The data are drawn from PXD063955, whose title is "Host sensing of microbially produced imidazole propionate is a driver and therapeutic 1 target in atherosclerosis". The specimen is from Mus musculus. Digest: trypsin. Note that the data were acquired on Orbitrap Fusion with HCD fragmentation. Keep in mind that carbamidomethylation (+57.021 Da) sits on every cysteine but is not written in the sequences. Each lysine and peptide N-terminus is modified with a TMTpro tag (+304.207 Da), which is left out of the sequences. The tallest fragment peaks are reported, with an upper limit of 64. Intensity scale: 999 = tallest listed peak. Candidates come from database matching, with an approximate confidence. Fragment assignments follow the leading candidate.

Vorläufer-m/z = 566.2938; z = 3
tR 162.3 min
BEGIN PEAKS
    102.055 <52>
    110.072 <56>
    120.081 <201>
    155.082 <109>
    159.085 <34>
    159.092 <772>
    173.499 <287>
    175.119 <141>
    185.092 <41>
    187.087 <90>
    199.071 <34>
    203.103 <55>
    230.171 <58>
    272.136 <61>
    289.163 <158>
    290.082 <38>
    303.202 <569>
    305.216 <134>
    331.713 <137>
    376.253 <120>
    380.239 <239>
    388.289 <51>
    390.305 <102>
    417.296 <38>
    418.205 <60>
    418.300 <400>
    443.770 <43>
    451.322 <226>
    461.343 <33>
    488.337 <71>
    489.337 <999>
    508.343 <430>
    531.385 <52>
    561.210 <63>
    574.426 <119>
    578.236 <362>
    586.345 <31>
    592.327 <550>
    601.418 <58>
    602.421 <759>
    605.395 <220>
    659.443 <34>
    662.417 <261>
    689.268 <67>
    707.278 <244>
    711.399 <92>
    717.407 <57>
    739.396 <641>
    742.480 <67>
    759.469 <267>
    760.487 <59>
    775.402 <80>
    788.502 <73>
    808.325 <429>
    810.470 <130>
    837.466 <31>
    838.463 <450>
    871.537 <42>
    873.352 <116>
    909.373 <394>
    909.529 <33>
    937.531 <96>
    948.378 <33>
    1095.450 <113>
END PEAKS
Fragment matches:
175.119	y(1)
289.163	y(2)
418.205	y(3)
578.236	y(4)
707.278	y(5)
808.325	y(6)
909.373	y(7)
1095.450	y(8)
418.300	b(1)
489.337	b(2)
602.421	b(3)
788.502	b(4)
272.136	y(2)-NH3
561.210	y(4)-NH3
689.268	y(5)-H2O
871.537	b(5)-H2O
390.305	a(1)
461.343	a(2)
574.426	a(3)
185.092	internal-TT-H2O
203.103	internal-TT
290.082	internal-EC
102.055	imm E
159.092	imm W
305.216	cleaved tag
Putative peptide: IAIWTTECENR
ID confidence: secure
Modifications: only the fixed ones | Calculated monoisotopic mass: 1695.8575 Da | Precursor error: +1.2 ppm | Cleavages seen: 10 of 10 | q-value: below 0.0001 | Organism: Mus musculus | Residues the ladder does not order: none